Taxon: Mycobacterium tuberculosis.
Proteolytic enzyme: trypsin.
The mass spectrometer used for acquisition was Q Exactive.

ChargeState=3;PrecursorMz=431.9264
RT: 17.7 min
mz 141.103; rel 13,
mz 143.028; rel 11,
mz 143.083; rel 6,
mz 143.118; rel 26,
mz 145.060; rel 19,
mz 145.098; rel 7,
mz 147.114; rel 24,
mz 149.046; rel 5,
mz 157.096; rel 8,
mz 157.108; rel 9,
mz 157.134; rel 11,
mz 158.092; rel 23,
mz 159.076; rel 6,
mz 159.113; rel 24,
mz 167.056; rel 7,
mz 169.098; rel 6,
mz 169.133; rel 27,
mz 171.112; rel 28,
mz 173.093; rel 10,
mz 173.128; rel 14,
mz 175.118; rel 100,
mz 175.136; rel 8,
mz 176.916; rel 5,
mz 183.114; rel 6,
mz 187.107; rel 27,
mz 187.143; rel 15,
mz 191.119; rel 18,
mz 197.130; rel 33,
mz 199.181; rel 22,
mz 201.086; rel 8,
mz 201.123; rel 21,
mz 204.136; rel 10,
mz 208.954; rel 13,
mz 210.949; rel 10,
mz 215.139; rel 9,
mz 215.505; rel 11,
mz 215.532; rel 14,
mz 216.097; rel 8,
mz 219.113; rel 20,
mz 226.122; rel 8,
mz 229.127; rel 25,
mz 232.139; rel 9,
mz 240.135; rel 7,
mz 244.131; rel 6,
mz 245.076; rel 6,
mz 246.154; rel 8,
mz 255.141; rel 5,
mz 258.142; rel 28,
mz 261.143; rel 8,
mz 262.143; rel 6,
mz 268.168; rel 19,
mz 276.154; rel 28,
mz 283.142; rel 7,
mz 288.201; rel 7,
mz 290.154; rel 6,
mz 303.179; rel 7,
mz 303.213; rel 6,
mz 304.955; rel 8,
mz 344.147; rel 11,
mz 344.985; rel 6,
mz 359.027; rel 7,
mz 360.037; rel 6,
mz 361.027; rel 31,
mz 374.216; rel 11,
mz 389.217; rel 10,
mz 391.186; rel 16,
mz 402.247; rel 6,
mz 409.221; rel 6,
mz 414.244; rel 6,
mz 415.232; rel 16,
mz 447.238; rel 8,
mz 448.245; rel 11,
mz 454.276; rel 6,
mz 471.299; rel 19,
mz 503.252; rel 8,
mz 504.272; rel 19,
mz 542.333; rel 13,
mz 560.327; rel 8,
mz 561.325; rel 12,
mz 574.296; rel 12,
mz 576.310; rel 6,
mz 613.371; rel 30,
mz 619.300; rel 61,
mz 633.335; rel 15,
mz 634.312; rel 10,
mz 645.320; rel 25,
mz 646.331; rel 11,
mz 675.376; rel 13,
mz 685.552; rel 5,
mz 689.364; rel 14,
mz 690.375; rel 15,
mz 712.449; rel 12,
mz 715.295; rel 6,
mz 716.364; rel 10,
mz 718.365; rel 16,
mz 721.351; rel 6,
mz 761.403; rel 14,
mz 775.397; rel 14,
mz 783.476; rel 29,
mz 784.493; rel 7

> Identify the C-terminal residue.
Arginine, i.e. R.

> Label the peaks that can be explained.
157.108 y1-H2O; 158.092 y1-NH3; 159.113 a2; 169.098 b2-H2O; 175.118 y1; 187.107 b2; 240.135 int AAP; 303.213 y2; 454.276 y4-NH3; 471.299 y4; 542.333 y5; 560.327 b12++; 613.371 y6; 712.449 y7; 783.476 y8

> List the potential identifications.
1) VSQPVAVAAPAKR (secure, 99%)
Probable second peptide in the scan: FAAAEAAGR/2 at m/z 432.22, with 219.113 b2; 232.139 y2; 374.216 y4; 503.252 y5; 574.296 y6; 716.364 y8